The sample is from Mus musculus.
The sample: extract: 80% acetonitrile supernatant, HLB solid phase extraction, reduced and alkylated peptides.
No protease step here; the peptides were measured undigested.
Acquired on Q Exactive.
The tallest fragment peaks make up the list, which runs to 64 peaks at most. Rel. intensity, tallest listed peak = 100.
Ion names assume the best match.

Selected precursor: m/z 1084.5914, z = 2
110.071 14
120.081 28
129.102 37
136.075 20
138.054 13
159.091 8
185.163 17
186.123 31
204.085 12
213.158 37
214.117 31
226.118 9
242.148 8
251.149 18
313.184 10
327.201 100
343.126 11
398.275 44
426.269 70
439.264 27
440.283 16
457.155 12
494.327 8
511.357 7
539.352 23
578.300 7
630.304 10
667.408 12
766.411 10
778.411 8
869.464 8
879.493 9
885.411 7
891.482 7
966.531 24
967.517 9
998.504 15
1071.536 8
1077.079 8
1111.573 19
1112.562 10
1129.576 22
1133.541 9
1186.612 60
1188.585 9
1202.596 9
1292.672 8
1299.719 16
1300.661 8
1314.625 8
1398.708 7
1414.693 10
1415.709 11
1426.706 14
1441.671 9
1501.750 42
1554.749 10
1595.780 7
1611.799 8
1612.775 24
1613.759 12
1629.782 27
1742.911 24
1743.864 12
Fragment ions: 439.264 (y4); 766.411 (y7); 879.493 (y8); 966.531 (y9); 1129.576 (y10); 1186.612 (y11); 1501.750 (y14); 1742.911 (y16); 213.158 (b2); 327.201 (b3); 426.269 (b4); 539.352 (b5); 667.408 (b6); 869.464 (b8); 1111.573 (y10-H2O); 1112.562 (y10-NH3); 1611.799 (y15-H2O); 1612.775 (y15-NH3); 185.163 (a2); 398.275 (a4); 511.357 (a5); 186.123 (VN-CO internal); 214.117 (VN internal); 242.148 (LQ internal); 251.149 (HL internal); 313.184 (VNV internal); 110.071 (imm(H)); 136.075 (imm(Y))
Likeliest peptide: LVNVLQSDLGYSLNNVHLIG
How sure: 99%
Modified residues: none
Calculated monoisotopic mass: 2167.1637 Da
Mass error: +2.1 ppm
Matched intensity: 63%
Cleavages seen: 12 of 19
Neutral mass: 2167.168 Da